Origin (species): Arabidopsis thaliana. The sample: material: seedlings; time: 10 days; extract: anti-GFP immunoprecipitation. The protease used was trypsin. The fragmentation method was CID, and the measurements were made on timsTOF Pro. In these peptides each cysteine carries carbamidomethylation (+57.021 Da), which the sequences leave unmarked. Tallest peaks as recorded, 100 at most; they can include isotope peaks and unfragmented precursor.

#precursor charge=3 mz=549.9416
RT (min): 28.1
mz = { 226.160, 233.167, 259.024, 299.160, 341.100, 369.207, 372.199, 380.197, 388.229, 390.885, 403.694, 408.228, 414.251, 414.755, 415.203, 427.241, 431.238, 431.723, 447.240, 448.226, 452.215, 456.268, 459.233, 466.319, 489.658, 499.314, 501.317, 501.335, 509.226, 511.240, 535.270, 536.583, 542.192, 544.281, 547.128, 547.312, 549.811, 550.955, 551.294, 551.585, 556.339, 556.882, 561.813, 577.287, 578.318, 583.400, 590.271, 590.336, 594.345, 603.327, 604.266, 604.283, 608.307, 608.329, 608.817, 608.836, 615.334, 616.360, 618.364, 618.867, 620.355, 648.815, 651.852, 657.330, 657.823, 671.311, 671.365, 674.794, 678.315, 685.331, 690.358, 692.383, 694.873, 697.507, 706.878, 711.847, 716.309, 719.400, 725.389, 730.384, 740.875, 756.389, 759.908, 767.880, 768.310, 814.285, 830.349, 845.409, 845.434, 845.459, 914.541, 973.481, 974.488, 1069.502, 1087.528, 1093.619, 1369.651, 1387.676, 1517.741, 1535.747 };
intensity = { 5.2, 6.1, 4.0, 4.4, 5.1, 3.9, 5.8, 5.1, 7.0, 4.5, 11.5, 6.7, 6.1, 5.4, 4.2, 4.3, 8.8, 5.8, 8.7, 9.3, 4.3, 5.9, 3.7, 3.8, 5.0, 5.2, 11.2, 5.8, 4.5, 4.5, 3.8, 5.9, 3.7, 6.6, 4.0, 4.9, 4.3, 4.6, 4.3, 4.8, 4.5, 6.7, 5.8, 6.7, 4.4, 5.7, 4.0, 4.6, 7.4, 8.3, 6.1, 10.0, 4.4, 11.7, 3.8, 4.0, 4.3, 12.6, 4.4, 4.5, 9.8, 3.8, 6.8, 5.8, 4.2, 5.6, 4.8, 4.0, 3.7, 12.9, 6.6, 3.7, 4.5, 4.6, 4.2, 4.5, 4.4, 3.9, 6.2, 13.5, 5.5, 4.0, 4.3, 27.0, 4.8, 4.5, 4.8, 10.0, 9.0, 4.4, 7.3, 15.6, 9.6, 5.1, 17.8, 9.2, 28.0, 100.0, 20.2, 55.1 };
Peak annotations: a(2) at 233.167 | y(3) at 388.229 | b(4)-H2O at 415.203 | y(4) at 501.317 | b(5)-NH3 at 544.281 | y(10)^2 at 608.307 | b(6)-H2O at 657.330 | y(12)-H2O^2 at 685.331 | y(6) at 730.384 | y(13)^2 at 767.880 | y(7) at 845.409 | y(8) at 973.481 | y(8) M+1 at 974.488 | y(9)-H2O at 1069.502 | y(9) at 1087.528 | y(12)-H2O at 1369.651 | y(12) at 1387.676
Possible sequences:
1) LFGDKNQDNDLNVR, secure, 99%
Formula: C69H110N22O25
Calculated mass: 1646.8012 Da
Mass error: +1.0 ppm
Intensity explained: 35%
Backbone bonds with an ion: 9 of 13
Neutral mass: 1646.803 Da